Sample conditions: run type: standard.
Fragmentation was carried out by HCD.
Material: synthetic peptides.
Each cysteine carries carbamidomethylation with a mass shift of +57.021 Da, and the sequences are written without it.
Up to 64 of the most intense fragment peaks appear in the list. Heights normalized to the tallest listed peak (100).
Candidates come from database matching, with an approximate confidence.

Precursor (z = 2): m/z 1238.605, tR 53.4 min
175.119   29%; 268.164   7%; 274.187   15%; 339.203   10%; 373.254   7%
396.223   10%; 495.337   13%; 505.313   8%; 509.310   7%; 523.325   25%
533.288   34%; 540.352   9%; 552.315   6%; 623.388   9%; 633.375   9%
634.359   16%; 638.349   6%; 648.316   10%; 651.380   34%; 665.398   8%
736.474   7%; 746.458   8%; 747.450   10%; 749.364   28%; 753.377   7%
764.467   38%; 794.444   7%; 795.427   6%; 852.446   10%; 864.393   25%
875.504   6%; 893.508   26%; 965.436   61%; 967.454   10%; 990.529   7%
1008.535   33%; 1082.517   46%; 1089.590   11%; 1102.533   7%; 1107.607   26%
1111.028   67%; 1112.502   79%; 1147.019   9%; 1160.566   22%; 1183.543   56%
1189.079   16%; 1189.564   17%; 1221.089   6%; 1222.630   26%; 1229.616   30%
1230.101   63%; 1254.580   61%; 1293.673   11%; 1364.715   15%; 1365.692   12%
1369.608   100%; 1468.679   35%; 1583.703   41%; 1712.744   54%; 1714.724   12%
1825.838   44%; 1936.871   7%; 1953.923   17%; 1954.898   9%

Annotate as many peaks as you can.
y1 +R (175.12); y2 +V (274.19); y3 +V (373.25); y4 +C (533.29); y5 +D (648.32); y6 +T (749.36); y7 +D (864.39); y8 +T (965.44); y9 +F (1112.50); y10 +A (1183.54); y11 +A (1254.58); y12 +D (1369.61); y13 +V (1468.68); y14 +D (1583.70); y15 +E (1712.74); y16 +L (1825.84); y19++ +PLQ (1082.52); y20++ +G (1111.03); y21++ +V (1160.57); y22++ +G (1189.08); b6 (523.33); b7 +Q (651.38); b8 +L (764.47); b9 +E (893.51); b10 +D (1008.54); b11 +V (1107.61); b12 +D (1222.63); b13 +A (1293.67); b14 +A (1364.72); y17-NH3 (1936.87); b6-H2O (505.31); b7-H2O (633.38); b7-NH3 (634.36); b8-H2O (746.46); b8-NH3 (747.45); b9-H2O (875.50); b10-H2O (990.53); b11-H2O (1089.59); a7 (623.39); a8 (736.47); parent-H2O++ (1229.62); parent-NH3++ (1230.10); internal GPL (268.16); internal PLQ (339.20); internal GPLQ (396.22)

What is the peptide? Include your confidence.
1. VGVGPLQLEDVDAAFTDTDCVVR | 99%

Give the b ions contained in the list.
b6, b7, b8, b9, b10, b11, b12, b13 and b14.

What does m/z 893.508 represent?
The peak at m/z 893.508 is assigned to b9, which represents the first 9 residues (VGVGPLQLE), charge 1+.

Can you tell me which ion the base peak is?
That peak, m/z 1369.608, is y12: the last 12 residues (DAAFTDTDCVVR), charge 1+.

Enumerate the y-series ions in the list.
y1, y2, y3, y4, y5, y6, y7, y8, y9, y10, y11, y12, y13, y14, y15, y16, y19, y20, y21 and y22.